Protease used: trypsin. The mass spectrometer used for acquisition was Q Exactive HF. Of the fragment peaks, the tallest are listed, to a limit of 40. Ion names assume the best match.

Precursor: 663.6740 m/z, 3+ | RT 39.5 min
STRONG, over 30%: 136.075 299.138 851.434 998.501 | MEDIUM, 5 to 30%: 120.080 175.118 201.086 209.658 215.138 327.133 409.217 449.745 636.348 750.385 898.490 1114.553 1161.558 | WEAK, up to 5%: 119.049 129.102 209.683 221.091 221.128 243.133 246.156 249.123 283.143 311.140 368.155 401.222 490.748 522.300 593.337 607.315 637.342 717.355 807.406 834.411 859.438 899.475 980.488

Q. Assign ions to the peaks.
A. 136.08 Imm-Y, 175.12 y1+, 215.14 a2+, 243.13 b2+, 401.22 y7++, 409.22 y3+, 449.75 y8++, 522.30 y4+, 593.34 y5+, 607.32 y11++, 717.36 y13++, 898.49 y8+, 1114.55 y10+

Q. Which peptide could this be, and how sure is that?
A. ELAELGYVSEPHAAIAYR
Match probability: 99%
Probably mixed in: YYFTNNLYAR (2+, m/z 662.82): 246.16 y2+, 327.13 b2+, 750.39 y6+, 851.43 y7+, 998.50 y8+, 1161.56 y9+